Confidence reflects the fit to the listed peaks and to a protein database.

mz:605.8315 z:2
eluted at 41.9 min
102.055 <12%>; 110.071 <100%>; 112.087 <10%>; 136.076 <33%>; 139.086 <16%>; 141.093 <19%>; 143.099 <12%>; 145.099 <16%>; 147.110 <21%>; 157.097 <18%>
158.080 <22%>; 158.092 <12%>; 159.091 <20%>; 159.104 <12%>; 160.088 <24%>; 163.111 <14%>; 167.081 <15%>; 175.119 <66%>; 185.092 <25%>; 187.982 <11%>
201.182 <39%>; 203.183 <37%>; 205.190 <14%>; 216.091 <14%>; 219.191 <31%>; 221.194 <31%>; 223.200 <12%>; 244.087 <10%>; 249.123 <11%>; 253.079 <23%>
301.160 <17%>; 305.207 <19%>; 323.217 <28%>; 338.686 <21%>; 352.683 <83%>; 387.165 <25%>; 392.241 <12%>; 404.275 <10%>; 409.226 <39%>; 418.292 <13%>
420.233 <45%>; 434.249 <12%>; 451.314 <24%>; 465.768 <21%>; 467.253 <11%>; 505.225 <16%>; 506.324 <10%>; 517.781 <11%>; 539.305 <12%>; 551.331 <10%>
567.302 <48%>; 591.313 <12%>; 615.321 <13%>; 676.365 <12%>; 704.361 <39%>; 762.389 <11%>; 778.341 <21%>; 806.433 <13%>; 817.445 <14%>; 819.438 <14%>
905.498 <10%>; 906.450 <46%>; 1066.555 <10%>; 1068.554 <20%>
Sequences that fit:
1) (itraq8)-SVWEVMR: 0.90
Chemical formula: C47[13C]7H87N14[15N]O14S
Theoretical neutral mass: 1209.6483 Da
Bonds covered: 4 of 6
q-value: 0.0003
From protein: VWFA domain-containing protein (C7M84_023861, A0A423U2M5)
Peak identities: [(102.055, "Imm-E"), (112.087, "Imm-R-NH3"), (158.092, "y1-NH3"), (159.091, "Imm-W"), (175.119, "y1"), (392.241, "b1"), (806.433, "b4"), (905.498, "b5")]

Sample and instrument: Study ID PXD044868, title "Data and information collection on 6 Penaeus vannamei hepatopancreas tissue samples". Sample species: Penaeus vannamei. Recorded for this sample: material: hepatopancreas; treatment: white spot syndrome virus infection; time: 12 h post infection. For digestion, trypsin was used. The instrument in this experiment was Q Exactive HF.